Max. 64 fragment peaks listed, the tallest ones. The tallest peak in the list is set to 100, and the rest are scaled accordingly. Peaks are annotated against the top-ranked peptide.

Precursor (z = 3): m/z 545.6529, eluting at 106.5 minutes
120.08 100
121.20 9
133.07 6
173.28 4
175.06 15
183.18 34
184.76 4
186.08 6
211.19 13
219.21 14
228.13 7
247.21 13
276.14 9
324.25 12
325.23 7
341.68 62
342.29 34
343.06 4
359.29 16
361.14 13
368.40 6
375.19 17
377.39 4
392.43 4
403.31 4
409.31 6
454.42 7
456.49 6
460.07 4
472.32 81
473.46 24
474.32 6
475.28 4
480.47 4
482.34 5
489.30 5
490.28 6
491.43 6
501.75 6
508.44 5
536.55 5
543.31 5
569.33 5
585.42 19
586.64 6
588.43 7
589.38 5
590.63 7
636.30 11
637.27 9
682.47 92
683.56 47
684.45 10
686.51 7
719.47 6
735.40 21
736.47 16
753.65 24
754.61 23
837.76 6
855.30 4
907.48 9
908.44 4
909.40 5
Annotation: 175.06 (y1 +R) | 359.29 (y3 +LA) | 472.32 (y4 +L) | 585.42 (y5 +I) | 682.47 (y6 +P) | 341.68 (y6^2) | 753.65 (y7 +A) | 377.39 (y7^2) | 247.21 (b2 +VF) | 375.19 (b3 +Q) | 588.43 (b5 +VN) | 735.40 (b6 +F) | 228.13 (y2-H2O) | 219.21 (a2) | 120.08 (imm. F) | 473.46 (y4 iso1) | 683.56 (y6 iso1)
Peptide matches:
- VFQVNFFAPILLAR - near certain
PTMs: none
Chemical formula: C81H123N19O17
Share of listed intensity explained: 60%
Precursor neutral mass: 1633.937 Da
Order not shown by the fragments: V1-F2, V4-N5, L12-A13

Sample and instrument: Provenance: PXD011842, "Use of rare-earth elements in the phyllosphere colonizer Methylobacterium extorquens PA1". Organism: Methylorubrum extorquens PA1. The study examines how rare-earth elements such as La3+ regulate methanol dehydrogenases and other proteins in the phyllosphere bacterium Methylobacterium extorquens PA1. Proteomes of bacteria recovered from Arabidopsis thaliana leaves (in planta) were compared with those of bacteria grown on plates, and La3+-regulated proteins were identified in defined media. Recorded for this sample: strain: PA1; material: bacterial cells. The digesting enzyme was trypsin. Acquired on Orbitrap Fusion with HCD. Low-resolution MS/MS; allow 0.5 m/z on fragment masses.